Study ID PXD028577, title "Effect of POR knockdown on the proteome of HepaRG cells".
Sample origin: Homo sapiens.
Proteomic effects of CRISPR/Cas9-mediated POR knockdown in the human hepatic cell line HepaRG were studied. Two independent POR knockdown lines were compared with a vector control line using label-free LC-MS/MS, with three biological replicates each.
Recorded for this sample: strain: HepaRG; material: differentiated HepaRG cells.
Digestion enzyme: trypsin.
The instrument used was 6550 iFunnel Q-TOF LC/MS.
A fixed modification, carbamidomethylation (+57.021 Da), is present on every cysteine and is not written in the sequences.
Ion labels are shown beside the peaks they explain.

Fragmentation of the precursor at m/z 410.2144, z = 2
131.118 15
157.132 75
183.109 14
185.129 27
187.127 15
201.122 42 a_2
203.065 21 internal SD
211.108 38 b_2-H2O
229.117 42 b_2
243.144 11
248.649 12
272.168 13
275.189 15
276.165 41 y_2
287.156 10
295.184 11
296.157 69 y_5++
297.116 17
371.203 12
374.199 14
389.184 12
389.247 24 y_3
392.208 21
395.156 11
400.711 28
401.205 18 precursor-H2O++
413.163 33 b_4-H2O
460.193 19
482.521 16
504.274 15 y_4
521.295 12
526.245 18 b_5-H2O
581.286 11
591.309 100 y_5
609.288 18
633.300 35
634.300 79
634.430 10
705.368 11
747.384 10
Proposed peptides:
- EVSDLTR [firm]
Calculated monoisotopic mass: 818.4134 Da
Mass error: +1.0 ppm
Cleavages seen: 4 of 6
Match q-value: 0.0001
Organism: Homo sapiens
Order not shown by the fragments: E1-V2, T6-R7